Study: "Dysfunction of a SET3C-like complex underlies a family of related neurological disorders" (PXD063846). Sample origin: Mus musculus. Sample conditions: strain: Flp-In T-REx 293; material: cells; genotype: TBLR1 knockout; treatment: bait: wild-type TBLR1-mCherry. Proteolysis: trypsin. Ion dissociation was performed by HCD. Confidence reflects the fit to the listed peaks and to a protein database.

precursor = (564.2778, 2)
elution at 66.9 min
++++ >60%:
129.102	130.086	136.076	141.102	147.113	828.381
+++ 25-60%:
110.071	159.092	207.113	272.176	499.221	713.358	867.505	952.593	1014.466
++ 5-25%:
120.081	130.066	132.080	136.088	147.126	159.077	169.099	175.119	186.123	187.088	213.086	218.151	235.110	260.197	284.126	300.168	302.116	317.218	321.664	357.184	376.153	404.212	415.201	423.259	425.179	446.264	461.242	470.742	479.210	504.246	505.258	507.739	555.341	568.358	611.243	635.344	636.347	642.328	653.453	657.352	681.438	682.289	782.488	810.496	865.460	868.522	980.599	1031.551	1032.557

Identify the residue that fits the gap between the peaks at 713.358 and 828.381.
A difference of 115.023 is observed; it matches aspartate (D), residue mass 115.027.

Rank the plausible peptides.
IWDAHTGEAK (0.99)

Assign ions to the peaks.
110.071	imm. H
129.102	y1-H2O
130.086	y1-NH3
147.113	y1
159.092	imm. W
218.151	y2
272.176	a2
300.168	b2
321.664	y6^2
357.184	y7^2
404.212	y4
415.201	b3
425.179	int. DAHT
499.221	y9-NH3^2
505.258	y5
507.739	y9^2
642.328	y6
713.358	y7
828.381	y8
1014.466	y9

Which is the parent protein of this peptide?
F-box-like/WD repeat-containing protein TBL1X (Tbl1x, Q9QXE7), residues 305 to 314; number of other genes with the same peptide: 1.

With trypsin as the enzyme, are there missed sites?
No missed sites.